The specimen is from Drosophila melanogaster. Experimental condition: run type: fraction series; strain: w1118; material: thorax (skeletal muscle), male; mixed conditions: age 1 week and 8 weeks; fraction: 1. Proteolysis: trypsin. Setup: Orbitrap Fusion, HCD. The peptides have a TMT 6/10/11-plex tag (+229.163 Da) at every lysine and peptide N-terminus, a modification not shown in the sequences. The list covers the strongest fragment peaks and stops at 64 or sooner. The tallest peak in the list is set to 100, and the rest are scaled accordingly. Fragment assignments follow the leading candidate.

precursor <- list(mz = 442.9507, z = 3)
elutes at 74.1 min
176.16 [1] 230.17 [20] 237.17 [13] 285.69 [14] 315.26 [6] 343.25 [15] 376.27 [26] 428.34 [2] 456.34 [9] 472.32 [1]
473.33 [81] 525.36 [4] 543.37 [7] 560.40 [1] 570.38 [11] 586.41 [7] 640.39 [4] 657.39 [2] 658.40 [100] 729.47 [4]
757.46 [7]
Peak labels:
376.27 y1
473.33 y2
237.17 y2++
570.38 y3
285.69 y3++
343.25 b1
456.34 b2
543.37 b3
658.40 b4
757.46 b5
525.36 b3-H2O
640.39 b4-H2O
315.26 a1
428.34 a2
729.47 a5
230.17 tag ion
Possible sequences:
* LLSDVPPK [0.99]
Error: -1.6 ppm
Intensity explained: 96%
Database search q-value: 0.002
From protein: BcDNA.GH08312 (Sap-r, Q9Y125)
Protein positions: 833-840
Species: Drosophila melanogaster
Measured neutral mass: 1325.830 Da
Order not fixed by the main ion series: none